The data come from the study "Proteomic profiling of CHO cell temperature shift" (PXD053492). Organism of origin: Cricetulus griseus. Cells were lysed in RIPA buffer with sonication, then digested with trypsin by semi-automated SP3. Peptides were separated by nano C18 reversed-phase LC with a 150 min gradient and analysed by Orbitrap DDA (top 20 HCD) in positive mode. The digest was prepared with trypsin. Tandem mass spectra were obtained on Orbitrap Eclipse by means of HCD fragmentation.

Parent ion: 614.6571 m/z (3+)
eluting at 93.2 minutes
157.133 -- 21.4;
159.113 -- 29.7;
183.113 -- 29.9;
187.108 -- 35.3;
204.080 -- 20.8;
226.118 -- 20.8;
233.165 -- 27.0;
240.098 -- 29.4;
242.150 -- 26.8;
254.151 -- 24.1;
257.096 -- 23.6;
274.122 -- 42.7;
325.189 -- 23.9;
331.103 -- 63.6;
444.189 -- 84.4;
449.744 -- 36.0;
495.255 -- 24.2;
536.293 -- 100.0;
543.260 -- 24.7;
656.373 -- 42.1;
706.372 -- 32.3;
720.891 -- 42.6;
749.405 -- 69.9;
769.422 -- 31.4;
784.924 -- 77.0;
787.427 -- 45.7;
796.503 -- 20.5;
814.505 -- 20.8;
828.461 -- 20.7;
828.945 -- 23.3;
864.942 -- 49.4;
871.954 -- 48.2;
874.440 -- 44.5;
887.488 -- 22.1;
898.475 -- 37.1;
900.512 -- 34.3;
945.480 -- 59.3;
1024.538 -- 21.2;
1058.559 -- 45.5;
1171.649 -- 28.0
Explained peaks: 784.924 = y16++, 749.405 = y15++, 945.480 = y9+, 864.942 = y17++, 1058.559 = y10+, 874.440 = y8+, 274.122 = b2+, 720.891 = y14++, 1171.649 = y11+, 495.255 = y5+, 226.118 = int(AGP)
Candidate: IC(cam)AGPTALLAHEIGFGSK
Chance of being right: 99%
Calculated mass: 1840.9506 Da | Precursor error: -0.6 ppm | Intensity explained: 34% | Backbone bonds with an ion: 9 of 17 | Protein: protein deglycase (Park7, G3IEU2) | Protein's organism: Cricetulus griseus | Peptide ends: one end was not made by the enzyme